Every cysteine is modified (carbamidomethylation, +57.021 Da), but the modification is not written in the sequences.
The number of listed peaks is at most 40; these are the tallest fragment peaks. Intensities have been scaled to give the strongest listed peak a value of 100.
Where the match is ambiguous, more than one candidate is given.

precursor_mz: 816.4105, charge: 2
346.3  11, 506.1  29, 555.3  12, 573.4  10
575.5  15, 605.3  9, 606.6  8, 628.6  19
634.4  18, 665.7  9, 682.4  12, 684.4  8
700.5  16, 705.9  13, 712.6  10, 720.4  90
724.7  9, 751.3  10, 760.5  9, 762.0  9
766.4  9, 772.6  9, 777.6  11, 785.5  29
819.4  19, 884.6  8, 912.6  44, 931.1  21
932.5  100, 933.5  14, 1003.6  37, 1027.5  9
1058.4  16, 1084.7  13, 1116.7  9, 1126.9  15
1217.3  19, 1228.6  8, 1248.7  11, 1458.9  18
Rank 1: GLTDELALVDVDESR 0.99
Modifications: none
Calculated mass: 1630.8050 Da
Precursor mass error: +0.9 ppm
Intensity explained: 54%
Backbone bonds with an ion: 6 of 14
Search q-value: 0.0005
Source protein: L-lactate dehydrogenase (LDHAL6B, A0A0K0KW08)
Position in protein: 92-106
Taxon: Sus scrofa
Fragment annotation: 605.3: y5 | 682.4: b7-H2O | 700.5: b7 | 720.4: y6 | 785.5: a8 | 819.4: y7 | 884.6: a9 | 912.6: b9 | 932.5: y8 | 933.5: y8 isotope | 1003.6: y9 | 1027.5: b10 | 1116.7: y10 | 1228.6: y11-NH3

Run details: Sample organism: Sus scrofa domesticus. The sample: strain: Pietrain; material: epididymal spermatozoa; health: mature fertile; fraction: gel band 17; extract: SDS extraction, SDS-PAGE in-gel tryptic digest. Protease used: trypsin. The fragmentation method was CID, and the measurements were made on LTQ Orbitrap Velos. Fragment tolerance: 0.5 m/z.